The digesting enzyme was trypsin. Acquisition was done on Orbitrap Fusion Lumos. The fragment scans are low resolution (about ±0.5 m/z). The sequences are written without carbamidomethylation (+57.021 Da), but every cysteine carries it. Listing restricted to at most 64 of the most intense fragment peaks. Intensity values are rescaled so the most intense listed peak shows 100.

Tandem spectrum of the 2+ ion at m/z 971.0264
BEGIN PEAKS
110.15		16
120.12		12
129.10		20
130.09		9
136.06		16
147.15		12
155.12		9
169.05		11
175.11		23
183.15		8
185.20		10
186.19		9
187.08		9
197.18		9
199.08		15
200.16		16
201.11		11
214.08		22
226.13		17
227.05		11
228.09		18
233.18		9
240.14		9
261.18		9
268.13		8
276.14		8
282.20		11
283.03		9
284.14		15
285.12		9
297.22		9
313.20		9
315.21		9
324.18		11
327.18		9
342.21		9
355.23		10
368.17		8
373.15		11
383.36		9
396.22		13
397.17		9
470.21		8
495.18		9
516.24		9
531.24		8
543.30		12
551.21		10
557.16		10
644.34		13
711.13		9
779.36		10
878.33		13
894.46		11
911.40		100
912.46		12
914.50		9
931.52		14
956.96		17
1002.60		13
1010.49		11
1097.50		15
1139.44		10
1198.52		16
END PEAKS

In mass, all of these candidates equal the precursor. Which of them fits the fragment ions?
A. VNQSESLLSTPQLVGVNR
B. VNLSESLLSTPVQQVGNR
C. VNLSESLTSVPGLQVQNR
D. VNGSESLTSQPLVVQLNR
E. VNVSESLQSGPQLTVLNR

Result: C, VNLSESLTSVPGLQVQNR.

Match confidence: almost certain, 99%
What each peak is:
* 175.11 = y1
* 197.18 = b2-NH3
* 214.08 = b2
* 327.18 = b3
* 396.22 = b4-H2O
* 516.24 = y4
* 543.30 = b5
* 644.34 = y5
* 894.46 = y8-NH3
* 911.40 = y8
* 912.46 = y8 M+1
* 914.50 = b9-NH3
* 931.52 = b9
* 1010.49 = y9
* 1097.50 = y10
* 1198.52 = y11